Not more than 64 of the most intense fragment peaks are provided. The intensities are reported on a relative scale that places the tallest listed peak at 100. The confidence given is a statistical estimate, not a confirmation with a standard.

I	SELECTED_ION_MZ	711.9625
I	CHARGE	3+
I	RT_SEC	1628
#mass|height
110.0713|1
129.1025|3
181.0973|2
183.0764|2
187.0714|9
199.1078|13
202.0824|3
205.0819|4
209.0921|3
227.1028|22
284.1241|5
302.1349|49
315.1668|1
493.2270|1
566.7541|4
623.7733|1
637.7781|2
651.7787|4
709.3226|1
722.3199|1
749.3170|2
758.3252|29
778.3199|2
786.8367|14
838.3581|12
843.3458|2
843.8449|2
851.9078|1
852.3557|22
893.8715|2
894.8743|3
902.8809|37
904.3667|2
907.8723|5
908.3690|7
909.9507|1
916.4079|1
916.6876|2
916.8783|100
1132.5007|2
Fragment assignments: 205.0819 -> y2+; 302.1349 -> y3+; 1132.5007 -> b10+; 566.7541 -> b10++; 623.7733 -> b11++; 758.3252 -> b14++; 786.8367 -> b15++; 852.3557 -> b16++; 916.8783 -> b17++; 187.0714 -> y2-H2O+; 284.1241 -> y3-H2O+; 183.0764 -> b2-H2O+; 749.3170 -> b14-H2O++; 778.3199 -> b15-NH3++; 843.8449 -> b16-NH3++; 907.8723 -> b17-H2O++; 908.3690 -> b17-NH3++; 199.1078 -> int. EP-CO; 209.0921 -> int. EP-H2O; 227.1028 -> int. EP
Interpretation: [+42.0106]-SASQDSRSRDNGPDGMEPEG (90%)
PTMs: acetylation on the N-terminus
Calculated monoisotopic mass: 2132.8665 Da
Error: -0.4 ppm
Intensity explained: 78%
Bond coverage: 7 of 19
Stretches of unproven order: S1-D10, G12-D14, E19-G20

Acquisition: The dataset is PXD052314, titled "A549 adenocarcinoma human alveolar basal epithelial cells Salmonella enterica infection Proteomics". Organisms in this study: Escherichia coli and Homo sapiens. The sample: strain: A549; material: cells. The workflow contained no protease digestion step. Fragment spectra were generated by HCD and measured on Orbitrap Exploris 480.